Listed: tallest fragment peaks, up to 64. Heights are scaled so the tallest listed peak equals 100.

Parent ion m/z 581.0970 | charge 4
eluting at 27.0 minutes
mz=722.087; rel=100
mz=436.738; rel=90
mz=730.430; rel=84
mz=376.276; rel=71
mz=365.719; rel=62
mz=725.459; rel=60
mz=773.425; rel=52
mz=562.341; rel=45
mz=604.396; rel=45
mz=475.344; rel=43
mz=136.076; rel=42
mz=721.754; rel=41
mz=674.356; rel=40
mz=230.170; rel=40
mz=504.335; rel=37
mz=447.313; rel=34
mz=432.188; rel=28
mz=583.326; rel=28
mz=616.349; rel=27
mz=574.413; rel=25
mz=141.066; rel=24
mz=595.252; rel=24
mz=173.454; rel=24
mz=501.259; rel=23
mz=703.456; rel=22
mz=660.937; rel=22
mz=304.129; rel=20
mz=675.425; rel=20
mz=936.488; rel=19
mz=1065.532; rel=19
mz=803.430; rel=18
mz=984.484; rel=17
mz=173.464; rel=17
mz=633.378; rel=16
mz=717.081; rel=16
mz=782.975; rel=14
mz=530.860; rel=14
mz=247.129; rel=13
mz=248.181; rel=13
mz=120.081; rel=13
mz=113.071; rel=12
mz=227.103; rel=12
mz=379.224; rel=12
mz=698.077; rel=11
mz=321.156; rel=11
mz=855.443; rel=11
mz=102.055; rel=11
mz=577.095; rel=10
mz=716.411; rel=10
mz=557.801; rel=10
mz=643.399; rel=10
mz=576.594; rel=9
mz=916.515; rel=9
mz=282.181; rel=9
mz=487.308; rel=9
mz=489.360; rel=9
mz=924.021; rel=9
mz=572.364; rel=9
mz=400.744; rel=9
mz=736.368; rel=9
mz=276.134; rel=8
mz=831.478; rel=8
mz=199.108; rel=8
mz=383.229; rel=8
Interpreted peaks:
  102.055 E immonium
  120.081 F immonium
  230.170 cleaved tag
  376.276 y1
  379.224 b4^2
  436.738 b5^2
  475.344 y2
  501.259 b6^2
  530.860 y5^2
  557.801 b7^2
  574.413 y3
  576.594 precursor-H2O^4
  583.326 b10^3
  604.396 y6^2
  616.349 b11^3
  660.937 y7^2
  703.456 y4
  725.459 y8^2
  782.975 y9^2
  855.443 b5-NH3
  924.021 b11^2
  984.484 b6-NH3
Match: (+229.16)-LREEDEIFK(+229.16)EVVK(+229.16)
Match confidence: 99%
Modified residues: a TMT 6/10/11-plex tag on the N-terminus, a TMT 6/10/11-plex tag on K9 and a TMT 6/10/11-plex tag on K13; Calculated monoisotopic mass: 2320.3611 Da; Precursor error: -0.9 ppm; Matched intensity: 39%; Taxon: Homo sapiens; Residues whose order the peaks leave open: L1-E4

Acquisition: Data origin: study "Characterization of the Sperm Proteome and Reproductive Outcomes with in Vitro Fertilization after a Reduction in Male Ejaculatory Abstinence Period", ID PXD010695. Species of origin: Homo sapiens. The sample was digested using trypsin. Instrument: Orbitrap Fusion; fragmentation: HCD.